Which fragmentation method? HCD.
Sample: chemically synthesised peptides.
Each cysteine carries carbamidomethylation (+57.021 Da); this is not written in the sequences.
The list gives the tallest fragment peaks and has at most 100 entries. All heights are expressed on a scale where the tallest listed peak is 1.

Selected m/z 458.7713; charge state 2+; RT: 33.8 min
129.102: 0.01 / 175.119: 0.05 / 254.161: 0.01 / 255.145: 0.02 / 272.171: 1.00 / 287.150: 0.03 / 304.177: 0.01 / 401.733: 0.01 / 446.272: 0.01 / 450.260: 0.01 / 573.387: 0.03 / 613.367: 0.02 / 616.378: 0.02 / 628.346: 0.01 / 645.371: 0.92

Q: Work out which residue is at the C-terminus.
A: R, arginine.

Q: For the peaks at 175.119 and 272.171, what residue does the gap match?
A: With a residue mass of 97.053, proline (P) matches the gap of 97.052.

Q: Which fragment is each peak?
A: 175.119 [y1]; 254.161 [y2-H2O]; 255.145 [y2-NH3]; 272.171 [y2]; 287.150 [b2-NH3]; 304.177 [b2]; 450.260 [prec-NH3(2+)]; 613.367 [y5]; 628.346 [b5-NH3]; 645.371 [b5]

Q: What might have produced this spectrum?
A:
  FRLLDPR	90%

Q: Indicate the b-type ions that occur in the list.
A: b2 and b5.

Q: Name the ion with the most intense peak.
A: m/z 272.171 is assigned as y2, that is, the last 2 residues (PR), charge 1+.